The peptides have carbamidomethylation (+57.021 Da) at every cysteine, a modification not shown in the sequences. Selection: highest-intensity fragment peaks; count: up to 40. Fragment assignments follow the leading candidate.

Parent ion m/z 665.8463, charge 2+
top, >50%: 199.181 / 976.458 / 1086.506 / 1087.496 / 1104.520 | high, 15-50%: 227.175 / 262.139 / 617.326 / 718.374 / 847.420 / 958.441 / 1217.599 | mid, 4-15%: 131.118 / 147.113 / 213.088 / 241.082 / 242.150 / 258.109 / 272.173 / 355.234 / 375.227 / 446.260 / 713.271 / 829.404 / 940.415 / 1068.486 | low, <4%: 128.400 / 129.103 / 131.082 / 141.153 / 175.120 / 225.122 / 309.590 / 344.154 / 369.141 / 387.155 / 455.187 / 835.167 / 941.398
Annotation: y1+ 147.11, y2+ 262.14, y3+ 375.23, y4+ 446.26, y6+ 617.33, y7+ 718.37, y8+ 847.42, y9+ 976.46, y10+ 1104.52, y11+ 1217.60, b2+ 227.18, b3+ 355.23, y1-H2O+ 129.10, y8-H2O+ 829.40, y9-H2O+ 958.44, y10-H2O+ 1086.51, y10-NH3+ 1087.50, a2+ 199.18, int(LQ) 242.15, int(QE) 258.11, int(TGNA) 344.15
Best match: ILQEETGNALDK [firm]
Formula: C56H95N15O22 | Calculated monoisotopic mass: 1329.6776 Da | Error: +0.3 ppm | Backbone bonds with an ion: 10 of 11 | From protein: 5-oxoprolinase (LOC113494140, A0A7E5VIG4) | Taxon: Trichoplusia ni | Residues whose order the peaks leave open: G7-N8

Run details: The study covers Spodoptera frugiperda and Trichoplusia ni. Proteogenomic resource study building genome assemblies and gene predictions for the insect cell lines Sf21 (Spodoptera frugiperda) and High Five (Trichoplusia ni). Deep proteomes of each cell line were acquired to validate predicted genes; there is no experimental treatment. The digesting enzyme was trypsin. Fragment peaks have been charge-reduced to 1+ wherever their charge could be determined.